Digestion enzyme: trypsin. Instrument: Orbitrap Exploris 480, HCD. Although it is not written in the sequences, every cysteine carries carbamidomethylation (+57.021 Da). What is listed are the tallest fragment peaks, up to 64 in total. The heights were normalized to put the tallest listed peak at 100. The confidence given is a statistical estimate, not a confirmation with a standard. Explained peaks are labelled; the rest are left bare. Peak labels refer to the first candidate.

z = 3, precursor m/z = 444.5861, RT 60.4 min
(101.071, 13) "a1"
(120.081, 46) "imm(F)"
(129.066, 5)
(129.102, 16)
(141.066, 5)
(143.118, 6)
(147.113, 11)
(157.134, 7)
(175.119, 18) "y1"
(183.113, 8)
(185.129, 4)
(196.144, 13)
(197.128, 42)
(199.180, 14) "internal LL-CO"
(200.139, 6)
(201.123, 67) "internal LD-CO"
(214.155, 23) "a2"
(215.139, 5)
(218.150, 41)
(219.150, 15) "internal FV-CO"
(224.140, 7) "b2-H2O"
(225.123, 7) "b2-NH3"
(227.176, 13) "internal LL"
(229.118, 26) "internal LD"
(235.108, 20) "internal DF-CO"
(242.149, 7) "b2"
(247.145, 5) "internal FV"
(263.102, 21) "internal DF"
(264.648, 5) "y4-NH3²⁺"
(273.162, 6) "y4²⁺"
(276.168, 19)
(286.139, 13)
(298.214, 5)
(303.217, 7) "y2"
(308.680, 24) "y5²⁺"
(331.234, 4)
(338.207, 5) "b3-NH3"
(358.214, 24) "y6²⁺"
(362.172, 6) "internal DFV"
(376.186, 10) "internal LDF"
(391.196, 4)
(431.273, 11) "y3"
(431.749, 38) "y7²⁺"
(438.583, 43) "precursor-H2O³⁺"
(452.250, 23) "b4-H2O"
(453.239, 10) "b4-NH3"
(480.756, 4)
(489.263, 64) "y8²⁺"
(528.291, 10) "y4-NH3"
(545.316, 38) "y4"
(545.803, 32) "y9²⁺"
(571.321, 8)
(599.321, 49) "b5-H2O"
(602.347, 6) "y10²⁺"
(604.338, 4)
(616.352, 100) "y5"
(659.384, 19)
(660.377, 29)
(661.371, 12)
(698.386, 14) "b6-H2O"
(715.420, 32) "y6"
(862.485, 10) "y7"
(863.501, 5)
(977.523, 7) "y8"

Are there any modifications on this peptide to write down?
No, none to report.

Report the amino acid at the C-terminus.
It is arginine (R).

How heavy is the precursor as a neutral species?
Take the m/z, subtract 1.00728, multiply what remains by 3, and you get 1330.736 Da.

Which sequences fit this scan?
QLLDFVANQKR
Estimated confidence: near certain

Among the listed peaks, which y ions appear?
y1, y2, y3, y4, y5, y6, y7, y8, y9 and y10.